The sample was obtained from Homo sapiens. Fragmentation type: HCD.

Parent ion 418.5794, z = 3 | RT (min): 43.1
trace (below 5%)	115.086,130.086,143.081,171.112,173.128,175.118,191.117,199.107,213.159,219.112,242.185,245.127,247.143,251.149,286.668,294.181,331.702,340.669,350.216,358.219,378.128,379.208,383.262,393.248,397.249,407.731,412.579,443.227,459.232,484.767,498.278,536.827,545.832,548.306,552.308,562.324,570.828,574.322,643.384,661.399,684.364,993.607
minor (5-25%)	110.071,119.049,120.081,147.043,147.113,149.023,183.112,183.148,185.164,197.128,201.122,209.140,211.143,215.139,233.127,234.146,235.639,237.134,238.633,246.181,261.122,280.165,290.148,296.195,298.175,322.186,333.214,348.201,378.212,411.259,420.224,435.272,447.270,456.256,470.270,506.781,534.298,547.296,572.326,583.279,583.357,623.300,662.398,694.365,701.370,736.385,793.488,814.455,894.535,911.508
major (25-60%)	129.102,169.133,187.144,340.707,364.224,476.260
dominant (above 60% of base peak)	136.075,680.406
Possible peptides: {"YPVTIPLHVSK": 0.99}
Elemental formula: C60H96N14O15; Matched intensity: 47%; Cleavages seen: 10 of 10; From protein: Raftlin (RFTN1, Q14699); Position in protein: 296-306; Measured neutral mass: 1252.716 Da; Order not fixed by the main ion series: none
Fragment ions:
  680.41 y6
  136.08 imm. Y
  364.22 y10+++
  129.10 y1-H2O
  340.71 y6++
  470.27 y4
  110.07 imm. H
  894.54 y8
  298.18 int(PVT)
  447.27 int(PLHV)
  233.13 a2
  348.20 int(PLH)
  793.49 y7
  261.12 b2
  534.30 int(PLHVS)
  280.17 int(PVT-H2O)
  235.64 y4++
  333.21 y3
  662.40 y6-H2O
  234.15 y2
  147.11 y1
  583.36 y5
  411.26 int(PVTI)
  397.25 y7++
  574.32 b5
  130.09 y1-NH3
  545.83 y10++
  993.61 y9
  331.70 y6-H2O++
  350.22 int(LHV)
  412.58 precursor-H2O+++
  536.83 y10-H2O++
  443.23 b4-H2O